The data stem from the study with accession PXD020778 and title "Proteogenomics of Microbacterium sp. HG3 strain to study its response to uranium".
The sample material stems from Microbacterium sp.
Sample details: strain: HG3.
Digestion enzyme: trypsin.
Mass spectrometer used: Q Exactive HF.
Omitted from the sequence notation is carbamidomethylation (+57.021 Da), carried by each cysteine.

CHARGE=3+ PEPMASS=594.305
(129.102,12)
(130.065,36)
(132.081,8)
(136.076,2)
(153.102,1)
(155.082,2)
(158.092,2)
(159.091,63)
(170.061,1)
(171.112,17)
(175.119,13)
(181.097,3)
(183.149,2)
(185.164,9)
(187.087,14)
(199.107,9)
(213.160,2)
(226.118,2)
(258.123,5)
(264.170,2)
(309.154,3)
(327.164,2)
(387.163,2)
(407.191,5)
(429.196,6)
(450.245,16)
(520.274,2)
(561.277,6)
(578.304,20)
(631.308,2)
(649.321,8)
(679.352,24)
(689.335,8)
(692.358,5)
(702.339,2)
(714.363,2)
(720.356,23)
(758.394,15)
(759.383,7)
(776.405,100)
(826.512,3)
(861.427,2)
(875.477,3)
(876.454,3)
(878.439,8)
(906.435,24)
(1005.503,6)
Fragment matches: imm(Y) 136.076; y1-NH3+ 158.092; imm(W) 159.091; internal-PT-CO 171.112; y1+ 175.119; internal-PT-H2O 181.097; internal-PT 199.107; internal-AW 258.123; a2+ 264.170; internal-PTQ-H2O 309.154; internal-PTQ 327.164; internal-EAW 387.163; b3+ 407.191; internal-DIEA 429.196; y4+ 450.245; b4+ 520.274; y5-NH3+ 561.277; y5+ 578.304; b5+ 649.321; y6+ 679.352; a6+ 692.358; b6-H2O+ 702.339; b6+ 720.356; y7-H2O+ 758.394; y7-NH3+ 759.383; y7+ 776.405; y8+ 875.477; a7+ 878.439; b7+ 906.435; b8+ 1005.503
Candidate peptides:
1) KYDIEAWVPTQGAFR, 99%
Modifications: none
Chemical formula: C83H121N21O23
Order taken from the database: K1-D3, G12-F14